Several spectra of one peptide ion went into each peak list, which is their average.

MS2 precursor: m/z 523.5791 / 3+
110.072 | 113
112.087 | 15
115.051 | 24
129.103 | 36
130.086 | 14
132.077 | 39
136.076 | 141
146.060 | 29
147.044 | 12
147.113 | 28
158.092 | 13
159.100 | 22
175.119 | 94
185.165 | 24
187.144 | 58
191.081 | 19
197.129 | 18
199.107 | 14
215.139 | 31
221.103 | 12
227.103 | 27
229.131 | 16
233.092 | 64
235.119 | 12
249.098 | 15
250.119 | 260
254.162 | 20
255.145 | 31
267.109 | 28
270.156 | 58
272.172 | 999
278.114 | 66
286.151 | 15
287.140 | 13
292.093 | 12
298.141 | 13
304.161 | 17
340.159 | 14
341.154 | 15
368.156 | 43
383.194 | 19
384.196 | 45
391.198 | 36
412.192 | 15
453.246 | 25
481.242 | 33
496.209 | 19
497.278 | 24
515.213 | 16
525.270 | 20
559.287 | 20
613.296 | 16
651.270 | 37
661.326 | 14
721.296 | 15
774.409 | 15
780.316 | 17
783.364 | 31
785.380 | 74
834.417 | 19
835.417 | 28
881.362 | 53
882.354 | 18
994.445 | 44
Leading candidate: NYLTEYPEATDPR
Assignment confidence: near certain
Molecular formula: C69H101N17O25
Calculated monoisotopic mass: 1567.7155 Da
Share of listed intensity explained: 61%
Bonds covered: 6 of 12
Annotation:
| m/z | ion |
|---|---|
| 112.087 | R-NH3 immonium |
| 136.076 | Y immonium |
| 158.092 | y1-NH3 |
| 175.119 | y1 |
| 187.144 | int(LT-CO) |
| 197.129 | int(LT-H2O) |
| 199.107 | int(PE-CO) |
| 215.139 | int(LT) |
| 227.103 | int(PE) |
| 250.119 | a2 |
| 254.162 | y2-H2O |
| 255.145 | y2-NH3 |
| 272.172 | y2 |
| 278.114 | b2 |
| 298.141 | int(PEA) |
| 391.198 | b3 |
| 559.287 | y5 |
| 785.380 | y7 |

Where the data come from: Biological source: Escherichia coli. Dissociation method: HCD.